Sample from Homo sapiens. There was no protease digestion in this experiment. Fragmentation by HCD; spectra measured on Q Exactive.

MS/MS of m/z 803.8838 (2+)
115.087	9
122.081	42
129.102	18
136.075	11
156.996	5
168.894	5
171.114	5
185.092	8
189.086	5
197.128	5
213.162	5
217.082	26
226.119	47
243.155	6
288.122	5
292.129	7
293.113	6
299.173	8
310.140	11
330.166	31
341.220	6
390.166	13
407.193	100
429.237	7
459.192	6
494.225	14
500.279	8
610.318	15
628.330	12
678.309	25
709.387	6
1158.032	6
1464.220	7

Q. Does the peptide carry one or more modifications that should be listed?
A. Nope.

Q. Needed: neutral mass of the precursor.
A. Taking the proton mass 1.00728 off the m/z and then multiplying by 2 gives 1605.753 Da.

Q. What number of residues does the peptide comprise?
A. Residue count: 15.

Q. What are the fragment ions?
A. 136.075 imm. Y, 171.114 int(AV), 185.092 int(PS), 189.086 a2, 217.082 b2, 226.119 int(PQ), 292.129 y2-H2O, 293.113 y2-NH3, 299.173 int(VQA), 310.140 y2, 330.166 b3, 341.220 int(LVQ), 390.166 y3-NH3, 407.193 y3, 429.237 b4, 494.225 y4, 610.318 b6-H2O, 628.330 b6, 678.309 y6, 709.387 b7-H2O

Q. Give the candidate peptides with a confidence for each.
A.
- SELVQAVSDPSSPQY | very high

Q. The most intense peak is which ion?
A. The peak at m/z 407.193 is the ion y3, which here means the last 3 residues (PQY), charge 1+.

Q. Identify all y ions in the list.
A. y2, y3, y4 and y6.